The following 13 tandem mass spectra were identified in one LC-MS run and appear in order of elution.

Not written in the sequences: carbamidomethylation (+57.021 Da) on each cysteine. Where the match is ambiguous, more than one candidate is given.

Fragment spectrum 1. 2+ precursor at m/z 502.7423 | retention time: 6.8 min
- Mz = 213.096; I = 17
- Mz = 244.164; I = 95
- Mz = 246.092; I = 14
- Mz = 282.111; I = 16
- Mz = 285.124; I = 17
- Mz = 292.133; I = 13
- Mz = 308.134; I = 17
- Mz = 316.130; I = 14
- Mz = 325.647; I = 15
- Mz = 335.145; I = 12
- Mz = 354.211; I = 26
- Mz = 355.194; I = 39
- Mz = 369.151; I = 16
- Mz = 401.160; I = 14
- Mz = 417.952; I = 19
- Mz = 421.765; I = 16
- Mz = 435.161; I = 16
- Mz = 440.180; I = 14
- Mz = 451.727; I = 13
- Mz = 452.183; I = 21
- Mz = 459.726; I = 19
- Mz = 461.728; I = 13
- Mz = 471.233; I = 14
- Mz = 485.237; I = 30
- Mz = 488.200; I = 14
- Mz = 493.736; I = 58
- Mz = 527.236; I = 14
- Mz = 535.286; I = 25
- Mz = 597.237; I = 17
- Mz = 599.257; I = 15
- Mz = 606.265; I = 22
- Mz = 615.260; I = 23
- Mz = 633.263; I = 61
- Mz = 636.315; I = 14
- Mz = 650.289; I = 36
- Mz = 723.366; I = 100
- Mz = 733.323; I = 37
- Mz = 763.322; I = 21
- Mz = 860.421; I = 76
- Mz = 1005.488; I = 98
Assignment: SGHSTYQPK [secure, 99%]
Modifications: none
Calculated mass: 1003.4723 Da
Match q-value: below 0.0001
Order not fixed by the main ion series: S1-G2, P8-K9
Fragment ions: 723.366 [y6], 244.164 [y2], 860.421 [y7], 633.263 [b6], 493.736 [p-H2O++], 355.194 [y3-NH3], 354.211 [y3-H2O], 535.286 [y4], 452.183 [b5-H2O], 369.151 [b4]

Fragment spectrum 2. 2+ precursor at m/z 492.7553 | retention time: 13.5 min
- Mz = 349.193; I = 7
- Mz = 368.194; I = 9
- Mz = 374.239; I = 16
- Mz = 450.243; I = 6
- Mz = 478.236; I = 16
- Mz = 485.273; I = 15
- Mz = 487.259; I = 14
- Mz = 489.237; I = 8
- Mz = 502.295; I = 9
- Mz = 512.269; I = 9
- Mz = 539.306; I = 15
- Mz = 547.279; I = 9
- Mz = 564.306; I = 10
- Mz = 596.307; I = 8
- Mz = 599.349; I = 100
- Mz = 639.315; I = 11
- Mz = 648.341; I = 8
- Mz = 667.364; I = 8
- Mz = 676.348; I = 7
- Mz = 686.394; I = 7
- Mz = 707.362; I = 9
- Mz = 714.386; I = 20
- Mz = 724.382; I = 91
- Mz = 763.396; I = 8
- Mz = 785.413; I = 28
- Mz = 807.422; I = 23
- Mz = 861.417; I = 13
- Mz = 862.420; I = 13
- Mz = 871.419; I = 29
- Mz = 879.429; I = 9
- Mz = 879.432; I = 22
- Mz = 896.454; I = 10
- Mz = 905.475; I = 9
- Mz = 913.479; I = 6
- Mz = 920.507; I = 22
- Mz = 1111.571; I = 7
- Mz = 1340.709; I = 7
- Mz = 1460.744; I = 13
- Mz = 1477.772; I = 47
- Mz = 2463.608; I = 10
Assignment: IM(ox)GGAGLHGR [probable, 90%]
Modifications: oxidation on M2
Calculated mass: 983.4971 Da
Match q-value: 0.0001
Order not fixed by the main ion series: G4-A5, G6-R10
Fragment ions: 724.382 [y8], 871.419 [y9], 807.422 [y9-CH4SO], 539.306 [y5], 707.362 [y8-NH3], 667.364 [y7]
Probable second peptide in the scan: HTKPTQADPQGGIK, charge 3, m/z 493.26; its peaks: 374.239 [y4], 502.295 [y5], 599.349 [y6], 785.413 [y8], 879.432 [b8], 913.479 [y9], 1111.571 [y11], 1340.709 [y13]

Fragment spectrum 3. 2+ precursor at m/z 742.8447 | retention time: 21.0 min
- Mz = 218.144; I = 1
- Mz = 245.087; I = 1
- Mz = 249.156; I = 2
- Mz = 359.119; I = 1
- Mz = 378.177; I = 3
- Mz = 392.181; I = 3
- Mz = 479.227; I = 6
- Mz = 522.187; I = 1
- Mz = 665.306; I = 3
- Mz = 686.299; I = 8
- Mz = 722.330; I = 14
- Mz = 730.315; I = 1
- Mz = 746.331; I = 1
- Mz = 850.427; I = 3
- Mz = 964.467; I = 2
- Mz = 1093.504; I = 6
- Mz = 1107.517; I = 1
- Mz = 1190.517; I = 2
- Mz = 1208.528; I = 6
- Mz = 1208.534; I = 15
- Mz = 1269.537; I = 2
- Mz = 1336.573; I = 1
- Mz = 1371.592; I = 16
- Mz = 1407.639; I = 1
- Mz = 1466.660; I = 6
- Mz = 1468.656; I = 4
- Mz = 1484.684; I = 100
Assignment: IYDENKGWTCAK [secure, 99%]
Modifications: only the fixed ones
Calculated mass: 1483.6766 Da
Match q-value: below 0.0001
Order not fixed by the main ion series: C10-K12
Fragment ions: 1484.684 [p], 1371.592 [y11], 1208.534 [y10], 722.330 [y6], 686.299 [y11++], 479.227 [y4], 1093.504 [y9], 392.181 [b3], 378.177 [y3], 850.427 [y7], 665.306 [y5], 249.156 [a2], 964.467 [y8], 1190.517 [y10-H2O], 746.331 [b6-NH3], 1107.517 [b9], 359.119 [DEN internal]

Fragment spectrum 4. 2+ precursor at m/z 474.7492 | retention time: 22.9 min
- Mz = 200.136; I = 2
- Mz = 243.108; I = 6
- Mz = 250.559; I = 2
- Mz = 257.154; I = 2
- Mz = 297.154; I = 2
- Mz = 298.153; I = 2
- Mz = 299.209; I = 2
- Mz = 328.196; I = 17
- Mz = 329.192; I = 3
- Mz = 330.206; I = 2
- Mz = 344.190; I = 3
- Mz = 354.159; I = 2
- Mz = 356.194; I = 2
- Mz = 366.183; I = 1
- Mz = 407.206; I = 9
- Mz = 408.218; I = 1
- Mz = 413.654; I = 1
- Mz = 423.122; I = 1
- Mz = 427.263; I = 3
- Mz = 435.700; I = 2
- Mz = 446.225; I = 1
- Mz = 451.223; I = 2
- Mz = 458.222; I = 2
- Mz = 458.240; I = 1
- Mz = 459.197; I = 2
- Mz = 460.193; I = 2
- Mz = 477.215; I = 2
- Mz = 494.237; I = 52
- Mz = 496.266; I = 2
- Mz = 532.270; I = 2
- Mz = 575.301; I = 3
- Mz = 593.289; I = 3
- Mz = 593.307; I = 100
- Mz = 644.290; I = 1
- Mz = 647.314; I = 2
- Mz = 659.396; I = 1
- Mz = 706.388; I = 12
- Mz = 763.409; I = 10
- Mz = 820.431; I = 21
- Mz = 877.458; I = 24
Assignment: AGGGIVSTMR [secure, 99%]
Modifications: none
Calculated mass: 947.4859 Da
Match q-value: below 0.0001
Order not fixed by the main ion series: T8-R10
Fragment ions: 593.307 [y5], 494.237 [y4], 877.458 [y9], 820.431 [y8], 328.196 [a5], 706.388 [y6], 763.409 [y7], 407.206 [y3], 243.108 [b4], 575.301 [y5-H2O], 356.194 [b5], 297.154 [y5++], 477.215 [y4-NH3]

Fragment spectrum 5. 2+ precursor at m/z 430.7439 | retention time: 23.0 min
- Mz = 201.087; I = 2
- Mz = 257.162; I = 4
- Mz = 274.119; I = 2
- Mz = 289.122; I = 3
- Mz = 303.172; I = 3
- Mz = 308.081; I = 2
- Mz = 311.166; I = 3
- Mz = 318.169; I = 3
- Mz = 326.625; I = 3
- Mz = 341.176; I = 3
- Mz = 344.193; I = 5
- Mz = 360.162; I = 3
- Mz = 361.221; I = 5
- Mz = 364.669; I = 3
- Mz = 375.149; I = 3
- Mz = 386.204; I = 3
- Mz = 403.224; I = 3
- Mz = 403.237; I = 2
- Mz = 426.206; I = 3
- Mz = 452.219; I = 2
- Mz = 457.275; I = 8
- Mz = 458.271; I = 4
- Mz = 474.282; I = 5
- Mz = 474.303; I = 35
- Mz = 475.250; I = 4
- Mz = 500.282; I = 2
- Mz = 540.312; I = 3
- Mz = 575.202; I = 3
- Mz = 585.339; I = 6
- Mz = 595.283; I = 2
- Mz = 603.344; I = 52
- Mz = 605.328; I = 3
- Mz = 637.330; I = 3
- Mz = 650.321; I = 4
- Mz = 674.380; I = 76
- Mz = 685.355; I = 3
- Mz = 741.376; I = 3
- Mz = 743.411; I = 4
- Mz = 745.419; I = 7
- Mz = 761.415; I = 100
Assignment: VSAELSVR [secure, 99%]
Modifications: none
Calculated mass: 859.4763 Da
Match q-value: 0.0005
Order not fixed by the main ion series: S6-R8
Fragment ions: 761.415 [y7], 674.380 [y6], 603.344 [y5], 474.303 [y4], 457.275 [y4-NH3], 585.339 [y5-H2O], 361.221 [y3], 344.193 [y3-NH3], 257.162 [y2-NH3], 743.411 [y7-H2O], 201.087 [AE internal]

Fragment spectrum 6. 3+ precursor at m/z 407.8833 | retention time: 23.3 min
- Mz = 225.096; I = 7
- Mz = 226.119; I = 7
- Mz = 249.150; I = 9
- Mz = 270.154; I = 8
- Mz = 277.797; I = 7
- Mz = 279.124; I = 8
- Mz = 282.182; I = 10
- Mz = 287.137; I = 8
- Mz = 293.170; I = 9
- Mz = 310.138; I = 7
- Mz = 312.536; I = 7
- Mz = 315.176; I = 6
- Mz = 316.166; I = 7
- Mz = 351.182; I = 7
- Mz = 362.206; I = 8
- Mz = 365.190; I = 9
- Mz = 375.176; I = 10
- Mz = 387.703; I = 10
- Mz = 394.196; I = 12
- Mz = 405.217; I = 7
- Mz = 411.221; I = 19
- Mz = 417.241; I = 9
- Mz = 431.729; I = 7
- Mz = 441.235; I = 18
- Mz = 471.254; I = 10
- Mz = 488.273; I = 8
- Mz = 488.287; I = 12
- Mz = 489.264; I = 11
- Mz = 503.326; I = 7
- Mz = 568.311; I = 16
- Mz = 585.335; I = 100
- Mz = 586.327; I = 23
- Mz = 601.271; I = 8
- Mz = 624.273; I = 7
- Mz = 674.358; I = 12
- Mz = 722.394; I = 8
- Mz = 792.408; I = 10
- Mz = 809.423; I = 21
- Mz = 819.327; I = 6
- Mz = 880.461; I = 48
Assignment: PFPASHPALER [secure, 99%]
Modifications: none
Calculated mass: 1220.6302 Da
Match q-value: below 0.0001
Order not fixed by the main ion series: P1-F2, L9-R11
Fragment ions: 585.335 [y5], 880.461 [y8], 809.423 [y7], 411.221 [PALE internal], 568.311 [y5-NH3], 394.196 [b8-H2O++], 488.287 [y4], 489.264 [y9++], 282.182 [PAL internal], 792.408 [y7-NH3], 471.254 [y4-NH3], 417.241 [y3], 293.170 [y5++], 722.394 [y6], 287.137 [y2-NH3], 316.166 [FPA internal], 405.217 [y7++], 431.729 [y8-H2O++], 225.096 [SH internal]

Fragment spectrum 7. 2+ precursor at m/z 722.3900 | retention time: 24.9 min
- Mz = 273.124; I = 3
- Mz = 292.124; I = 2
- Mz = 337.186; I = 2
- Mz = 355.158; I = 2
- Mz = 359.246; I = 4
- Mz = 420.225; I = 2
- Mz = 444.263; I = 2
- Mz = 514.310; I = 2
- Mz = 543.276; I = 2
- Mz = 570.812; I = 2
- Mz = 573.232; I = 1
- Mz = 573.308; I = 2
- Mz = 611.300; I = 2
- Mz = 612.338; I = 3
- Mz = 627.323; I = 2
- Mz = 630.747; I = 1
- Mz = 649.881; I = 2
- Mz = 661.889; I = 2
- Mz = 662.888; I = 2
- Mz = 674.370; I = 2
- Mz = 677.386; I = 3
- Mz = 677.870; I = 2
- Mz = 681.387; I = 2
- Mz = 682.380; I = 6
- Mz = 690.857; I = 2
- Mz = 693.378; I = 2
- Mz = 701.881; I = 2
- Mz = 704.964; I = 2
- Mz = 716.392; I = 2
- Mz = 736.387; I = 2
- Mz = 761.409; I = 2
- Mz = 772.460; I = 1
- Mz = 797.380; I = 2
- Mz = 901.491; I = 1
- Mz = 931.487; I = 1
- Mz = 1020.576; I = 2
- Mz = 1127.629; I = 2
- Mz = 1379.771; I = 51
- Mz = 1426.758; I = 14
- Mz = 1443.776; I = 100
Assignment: RPAAM(ox)EQLATLAR [probable, 90%]
Modifications: oxidation on M5
Calculated mass: 1442.7664 Da
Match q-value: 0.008
Order not fixed by the main ion series: R1-M5, Q7-T10, L11-R13
Fragment ions: 1443.776 [p], 359.246 [y3], 543.276 [b5], 772.460 [y7]

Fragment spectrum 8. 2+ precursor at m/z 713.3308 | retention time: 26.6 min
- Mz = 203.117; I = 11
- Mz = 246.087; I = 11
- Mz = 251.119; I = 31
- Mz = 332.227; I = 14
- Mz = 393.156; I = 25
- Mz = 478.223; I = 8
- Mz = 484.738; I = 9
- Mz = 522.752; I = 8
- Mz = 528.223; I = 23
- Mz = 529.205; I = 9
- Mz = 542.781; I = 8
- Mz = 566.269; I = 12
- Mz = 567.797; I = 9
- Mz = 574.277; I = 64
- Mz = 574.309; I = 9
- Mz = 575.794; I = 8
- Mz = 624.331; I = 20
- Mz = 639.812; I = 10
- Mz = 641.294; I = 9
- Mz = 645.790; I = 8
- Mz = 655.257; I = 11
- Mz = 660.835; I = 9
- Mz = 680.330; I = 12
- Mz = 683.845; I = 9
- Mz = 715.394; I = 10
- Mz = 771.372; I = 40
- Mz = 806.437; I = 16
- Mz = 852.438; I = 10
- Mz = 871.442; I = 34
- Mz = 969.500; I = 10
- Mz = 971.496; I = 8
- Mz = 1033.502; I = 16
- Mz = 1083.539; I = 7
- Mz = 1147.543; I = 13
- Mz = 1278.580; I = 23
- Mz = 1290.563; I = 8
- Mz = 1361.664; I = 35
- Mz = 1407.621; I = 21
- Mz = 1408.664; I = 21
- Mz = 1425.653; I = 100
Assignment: FMNYVM(ox)YEGKK [secure, 99%]
Modifications: oxidation on M6
Calculated mass: 1424.6468 Da
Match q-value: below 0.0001
Order not fixed by the main ion series: Y4-V5, Y7-E8, G9-K11
Fragment ions: 1425.653 [p], 574.277 [y9++], 771.372 [y6], 251.119 [a2], 393.156 [b3], 1278.580 [y10], 624.331 [y5], 1033.502 [y8], 806.437 [y7-CH4SO], 332.227 [y3], 1147.543 [y9], 852.438 [y7-H2O], 969.500 [y8-CH4SO], 1083.539 [y9-CH4SO]

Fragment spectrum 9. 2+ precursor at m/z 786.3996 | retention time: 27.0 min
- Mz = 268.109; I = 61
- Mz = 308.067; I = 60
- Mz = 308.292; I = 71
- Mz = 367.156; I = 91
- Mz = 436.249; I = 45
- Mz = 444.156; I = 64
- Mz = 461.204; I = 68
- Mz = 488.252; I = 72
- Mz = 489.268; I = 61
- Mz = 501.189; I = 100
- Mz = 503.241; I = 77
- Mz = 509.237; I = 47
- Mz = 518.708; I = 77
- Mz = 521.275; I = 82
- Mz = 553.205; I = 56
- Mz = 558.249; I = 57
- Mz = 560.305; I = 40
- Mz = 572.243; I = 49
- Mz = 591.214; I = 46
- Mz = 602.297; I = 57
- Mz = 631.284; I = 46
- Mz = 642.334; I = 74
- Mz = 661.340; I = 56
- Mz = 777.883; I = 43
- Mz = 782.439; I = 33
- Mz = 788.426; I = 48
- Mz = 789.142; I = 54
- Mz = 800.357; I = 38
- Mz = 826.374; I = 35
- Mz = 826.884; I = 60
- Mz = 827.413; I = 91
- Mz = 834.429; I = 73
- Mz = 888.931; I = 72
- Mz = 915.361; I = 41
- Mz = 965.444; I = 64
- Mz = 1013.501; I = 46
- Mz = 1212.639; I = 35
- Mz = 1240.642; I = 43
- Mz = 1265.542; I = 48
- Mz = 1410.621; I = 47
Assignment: AM(ox)LEEGGPVLAQGQR [probable, 90%]
Modifications: oxidation on M2
Calculated mass: 1570.7773 Da
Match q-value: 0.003
Order not fixed by the main ion series: A1-L3, E5-L10, Q12-R15
Fragment ions: 488.252 [y4], 461.204 [b4], 572.243 [b5-H2O], 1013.501 [b10], 777.883 [p-NH3++], 1240.642 [y12]

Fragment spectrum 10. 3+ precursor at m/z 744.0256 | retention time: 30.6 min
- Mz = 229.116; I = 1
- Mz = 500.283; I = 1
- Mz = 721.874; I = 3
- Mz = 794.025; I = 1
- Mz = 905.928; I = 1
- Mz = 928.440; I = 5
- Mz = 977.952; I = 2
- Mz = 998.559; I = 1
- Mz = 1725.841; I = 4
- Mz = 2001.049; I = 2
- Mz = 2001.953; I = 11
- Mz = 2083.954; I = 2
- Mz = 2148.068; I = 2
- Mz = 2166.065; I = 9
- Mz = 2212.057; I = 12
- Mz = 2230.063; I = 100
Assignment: EVFEHM(ox)WAGEGRPAEIVEK [probable, 90%]
Modifications: oxidation on M6
Calculated mass: 2229.0525 Da
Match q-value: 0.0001
Order not fixed by the main ion series: E1-V2, F3-E4, H5-E10, G11-I16
Fragment ions: 2230.063 [p], 2001.953 [y17], 928.440 [b16++], 1725.841 [y15], 2083.954 [b18], 977.952 [b17++], 998.559 [y9], 229.116 [b2]

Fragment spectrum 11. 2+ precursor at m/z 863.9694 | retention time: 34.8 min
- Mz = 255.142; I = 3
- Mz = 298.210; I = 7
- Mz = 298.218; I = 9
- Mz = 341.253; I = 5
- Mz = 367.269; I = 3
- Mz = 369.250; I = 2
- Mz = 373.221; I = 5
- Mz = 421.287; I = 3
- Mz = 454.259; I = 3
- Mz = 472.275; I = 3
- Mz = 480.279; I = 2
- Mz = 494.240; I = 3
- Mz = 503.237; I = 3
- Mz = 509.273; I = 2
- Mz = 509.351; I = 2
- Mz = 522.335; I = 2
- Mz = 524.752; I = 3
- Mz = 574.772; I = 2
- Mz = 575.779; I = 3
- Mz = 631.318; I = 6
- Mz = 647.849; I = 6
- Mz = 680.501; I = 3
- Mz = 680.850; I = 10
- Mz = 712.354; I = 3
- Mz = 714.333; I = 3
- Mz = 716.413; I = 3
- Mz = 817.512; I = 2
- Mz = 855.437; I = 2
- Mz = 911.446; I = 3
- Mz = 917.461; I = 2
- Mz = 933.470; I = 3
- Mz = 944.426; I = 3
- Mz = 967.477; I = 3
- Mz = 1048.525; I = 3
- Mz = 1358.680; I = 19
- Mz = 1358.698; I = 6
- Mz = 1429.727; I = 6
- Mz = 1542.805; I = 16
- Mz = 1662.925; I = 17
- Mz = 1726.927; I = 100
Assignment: ALLAPITHGYM(ox)AVTPR [probable, 90%]
Modifications: oxidation on M11
Calculated mass: 1725.9236 Da
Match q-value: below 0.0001
Order not fixed by the main ion series: A1-L2, T7-V13, T14-R16
Fragment ions: 1726.927 [p], 1358.680 [y12], 1542.805 [y14], 298.210 [b3], 1429.727 [y13], 631.318 [y11++], 373.221 [y3], 341.253 [a4], 255.142 [y2-NH3], 574.772 [y10++], 369.250 [b4]

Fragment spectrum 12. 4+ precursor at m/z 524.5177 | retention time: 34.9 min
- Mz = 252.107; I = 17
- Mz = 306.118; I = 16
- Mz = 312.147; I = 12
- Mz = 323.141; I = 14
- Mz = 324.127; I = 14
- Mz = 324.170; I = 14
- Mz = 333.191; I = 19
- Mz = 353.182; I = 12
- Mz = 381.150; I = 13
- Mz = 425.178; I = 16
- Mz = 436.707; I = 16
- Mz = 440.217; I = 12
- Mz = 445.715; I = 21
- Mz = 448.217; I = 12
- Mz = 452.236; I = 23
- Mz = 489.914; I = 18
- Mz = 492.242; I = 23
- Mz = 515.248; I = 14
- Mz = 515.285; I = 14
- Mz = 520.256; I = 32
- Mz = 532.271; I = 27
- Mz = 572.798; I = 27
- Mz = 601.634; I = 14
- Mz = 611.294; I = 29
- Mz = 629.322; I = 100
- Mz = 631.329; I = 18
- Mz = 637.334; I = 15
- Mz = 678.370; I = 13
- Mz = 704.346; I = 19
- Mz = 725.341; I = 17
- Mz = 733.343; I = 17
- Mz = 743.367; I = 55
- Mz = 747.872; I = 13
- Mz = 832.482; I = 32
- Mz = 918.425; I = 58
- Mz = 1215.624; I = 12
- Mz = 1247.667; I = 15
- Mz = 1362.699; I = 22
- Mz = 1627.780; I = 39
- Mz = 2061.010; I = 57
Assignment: GEHTIHGWLIAHNPDLER [probable, 90%]
Modifications: none
Calculated mass: 2094.0395 Da
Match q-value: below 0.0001
Order not fixed by the main ion series: G1-H3, I5-W8, D15-R18
Fragment ions: 629.322 [y5], 918.425 [b8], 743.367 [y6], 520.256 [p-NH3++++], 532.271 [y4], 572.798 [b10++], 252.107 [HN internal], 306.118 [b3-H2O], 425.178 [b4], 324.127 [b3], 515.248 [y4-NH3], 1215.624 [b11]

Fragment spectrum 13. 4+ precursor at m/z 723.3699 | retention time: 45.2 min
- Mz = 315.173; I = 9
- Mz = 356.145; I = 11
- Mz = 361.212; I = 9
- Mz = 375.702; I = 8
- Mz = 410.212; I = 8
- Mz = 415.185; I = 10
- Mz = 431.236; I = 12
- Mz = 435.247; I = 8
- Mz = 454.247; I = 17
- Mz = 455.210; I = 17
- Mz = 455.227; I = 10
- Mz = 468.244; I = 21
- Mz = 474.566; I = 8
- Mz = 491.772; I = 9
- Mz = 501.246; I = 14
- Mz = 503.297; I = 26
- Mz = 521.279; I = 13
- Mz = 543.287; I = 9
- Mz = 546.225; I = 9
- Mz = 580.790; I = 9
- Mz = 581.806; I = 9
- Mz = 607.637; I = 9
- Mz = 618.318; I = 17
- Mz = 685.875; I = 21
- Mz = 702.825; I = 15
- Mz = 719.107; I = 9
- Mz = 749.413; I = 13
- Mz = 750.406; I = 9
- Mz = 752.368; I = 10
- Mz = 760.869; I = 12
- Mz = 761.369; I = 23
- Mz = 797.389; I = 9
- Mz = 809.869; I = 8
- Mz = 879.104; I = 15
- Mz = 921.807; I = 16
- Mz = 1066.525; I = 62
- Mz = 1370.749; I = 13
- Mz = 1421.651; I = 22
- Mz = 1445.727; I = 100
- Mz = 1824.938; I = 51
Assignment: KQQQVHWMPEEVPLGEDLKDWAVK [probable, 90%]
Modifications: none
Calculated mass: 2889.4483 Da
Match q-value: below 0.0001
Order not fixed by the main ion series: K1-H6, P9-E11, P13-L14, G15-K19, W21-K24
Fragment ions: 1445.727 [p++], 1066.525 [b8], 1824.938 [y16], 503.297 [y4], 1421.651 [b11], 685.875 [y12++], 468.244 [b7++], 618.318 [y5], 455.210 [PEEV internal], 702.825 [b11-NH3++], 501.246 [KDWA internal], 1370.749 [y12], 749.413 [b6], 760.869 [b12++], 356.145 [PEE internal], 752.368 [b12-NH3++], 415.185 [LGED internal], 719.107 [p-NH3++++], 543.287 [y9-H2O++], 580.790 [y10++], 474.566 [b11+++]

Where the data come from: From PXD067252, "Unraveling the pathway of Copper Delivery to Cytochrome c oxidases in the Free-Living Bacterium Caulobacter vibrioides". Species: Caulobacter vibrioides NA1000. Recorded for this sample: strain: NA1000; material: whole cells. Proteolytic enzyme: trypsin. MS/MS acquired on timsTOF Pro.